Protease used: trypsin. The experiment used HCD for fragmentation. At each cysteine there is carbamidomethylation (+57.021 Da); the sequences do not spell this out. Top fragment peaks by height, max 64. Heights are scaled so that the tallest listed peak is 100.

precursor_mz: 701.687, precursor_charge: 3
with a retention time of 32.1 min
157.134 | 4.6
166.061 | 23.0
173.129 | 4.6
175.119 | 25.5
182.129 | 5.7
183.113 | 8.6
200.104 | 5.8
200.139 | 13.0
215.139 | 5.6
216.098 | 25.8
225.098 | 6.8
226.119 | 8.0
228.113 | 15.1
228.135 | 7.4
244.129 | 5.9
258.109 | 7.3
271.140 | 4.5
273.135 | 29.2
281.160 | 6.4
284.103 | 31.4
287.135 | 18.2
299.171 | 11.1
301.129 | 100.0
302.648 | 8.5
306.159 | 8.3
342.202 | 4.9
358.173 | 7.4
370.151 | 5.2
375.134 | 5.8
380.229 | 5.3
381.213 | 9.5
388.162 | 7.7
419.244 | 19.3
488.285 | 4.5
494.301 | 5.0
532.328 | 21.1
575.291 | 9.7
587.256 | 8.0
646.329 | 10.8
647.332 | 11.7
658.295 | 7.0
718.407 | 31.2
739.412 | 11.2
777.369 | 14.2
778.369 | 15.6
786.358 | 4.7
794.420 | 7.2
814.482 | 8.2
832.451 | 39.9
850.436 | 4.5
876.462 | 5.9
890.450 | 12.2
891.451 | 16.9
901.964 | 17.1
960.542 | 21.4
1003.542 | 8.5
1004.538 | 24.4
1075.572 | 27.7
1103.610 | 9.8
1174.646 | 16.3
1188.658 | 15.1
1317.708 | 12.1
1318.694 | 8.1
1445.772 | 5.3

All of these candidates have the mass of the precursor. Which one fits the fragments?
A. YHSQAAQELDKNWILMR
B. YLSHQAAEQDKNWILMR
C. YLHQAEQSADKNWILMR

YHSQAAQELDKNWILMR (A).

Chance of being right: 99%
Explained peaks: 301.129: b2, 832.451: y6, 718.407: y5, 273.135: a2, 1075.572: y8, 216.098: int SQ, 175.119: y1, 960.542: y7, 532.328: y4, 419.244: y3, 287.135: int SQA, 901.964: y15^2, 1188.658: y9, 890.450: b15-18^2, 1317.708: y10, 647.332: y16^3, 306.159: y2, 587.256: b5, 388.162: b3, 358.173: int DKN, 258.109: int QE, 794.420: y13^2, 658.295: b6, 225.098: int HS, 244.129: int DK, 200.104: int QA, 370.151: b3-18, 786.358: b7, 271.140: int QAA